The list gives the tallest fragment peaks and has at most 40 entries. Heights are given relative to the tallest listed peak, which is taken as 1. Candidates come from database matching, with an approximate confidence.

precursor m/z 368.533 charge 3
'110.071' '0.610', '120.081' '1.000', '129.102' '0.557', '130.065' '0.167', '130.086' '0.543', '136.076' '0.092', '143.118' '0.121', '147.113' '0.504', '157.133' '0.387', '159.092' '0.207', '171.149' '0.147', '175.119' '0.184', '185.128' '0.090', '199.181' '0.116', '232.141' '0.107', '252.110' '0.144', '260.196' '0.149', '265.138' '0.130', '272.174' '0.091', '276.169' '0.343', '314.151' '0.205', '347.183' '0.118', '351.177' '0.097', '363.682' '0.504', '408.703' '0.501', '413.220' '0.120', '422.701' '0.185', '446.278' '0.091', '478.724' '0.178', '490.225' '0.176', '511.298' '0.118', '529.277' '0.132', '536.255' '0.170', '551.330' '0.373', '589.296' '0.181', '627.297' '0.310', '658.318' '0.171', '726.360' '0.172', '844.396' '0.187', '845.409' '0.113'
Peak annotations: y1-H2O 129.10, y1-NH3 130.09, y1 147.11, Imm-W 159.09, y2 260.20, b4++ 265.14, b6++ 422.70, y3 446.28, b4 529.28, b5 658.32, b6 844.40
Proposed sequence: RKEDEWIK (99%)
Modifications: none | Chemical formula: C49H78N14O15 | Share of listed intensity explained: 29% | Backbone bonds with an ion: 4 of 7 | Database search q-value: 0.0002 | From protein: Ubiquitin carboxyl-terminal hydrolase (Usp14, Q5U2N2) | Residues: 441-448 | Order not fixed by the main ion series: R1-D4

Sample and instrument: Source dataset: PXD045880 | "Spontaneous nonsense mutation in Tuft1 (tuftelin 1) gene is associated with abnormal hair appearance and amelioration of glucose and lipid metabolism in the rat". The sample was obtained from Rattus norvegicus. Experimental condition: strain: BXH6 recombinant inbred; material: liver; genotype: wild type. Cleaved with trypsin. Tandem mass spectra were obtained on Orbitrap Exploris 480 by means of HCD fragmentation.